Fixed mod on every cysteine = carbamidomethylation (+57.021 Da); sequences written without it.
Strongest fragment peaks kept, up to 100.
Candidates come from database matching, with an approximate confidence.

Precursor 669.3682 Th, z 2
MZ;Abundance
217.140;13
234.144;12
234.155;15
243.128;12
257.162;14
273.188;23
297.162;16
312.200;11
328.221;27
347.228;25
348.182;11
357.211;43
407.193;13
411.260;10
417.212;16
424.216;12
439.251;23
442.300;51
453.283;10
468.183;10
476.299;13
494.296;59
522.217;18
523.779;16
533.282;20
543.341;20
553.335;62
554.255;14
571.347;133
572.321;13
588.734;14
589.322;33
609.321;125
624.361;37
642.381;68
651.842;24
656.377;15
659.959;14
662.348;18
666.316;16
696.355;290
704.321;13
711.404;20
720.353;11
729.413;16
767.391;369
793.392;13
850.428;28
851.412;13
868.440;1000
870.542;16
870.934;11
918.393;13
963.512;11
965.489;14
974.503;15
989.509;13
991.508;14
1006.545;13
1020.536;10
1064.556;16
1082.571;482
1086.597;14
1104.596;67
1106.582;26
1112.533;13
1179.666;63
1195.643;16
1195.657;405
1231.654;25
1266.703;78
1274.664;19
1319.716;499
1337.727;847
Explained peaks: y(2) +SK at 234.144; y(3) +I at 347.228; y(4) +F at 494.296; y(5) +D at 609.321; y(6) +S at 696.355; y(7) +A at 767.391; y(8) +T at 868.440; y(9) +K(+86.04) at 1082.571; y(10) +L at 1195.657; b(5) at 571.347; b(6) +A at 642.381; b(7) +S at 729.413; b(9) +DF at 991.508; b(10) +I at 1104.596; y(8)-H2O at 850.428; y(8)-NH3 at 851.412; y(9)-H2O at 1064.556; y(10)-H2O^2 at 589.322; b(5)-H2O at 553.335; b(7)-H2O at 711.404; a(9) at 963.512; precursor at 1337.727; internal-LK(+86.04) at 328.221
Proposed peptide: AALK(+86.04)TASDFISK (90%)
Calculated monoisotopic mass: 1336.7238 Da; Matched intensity: 74%; Backbone bonds with an ion: 9 of 11; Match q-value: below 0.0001; Measured neutral mass: 1336.722 Da; Order not shown by the fragments: S11-K12

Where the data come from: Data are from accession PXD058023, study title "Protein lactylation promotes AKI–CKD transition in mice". Material from Mus musculus was analysed. Conditions of this sample: material: kidney. Proteolysis was carried out with trypsin. Tandem mass spectra were obtained on timsTOF Pro. Note that fragments of known charge are reported as if singly charged.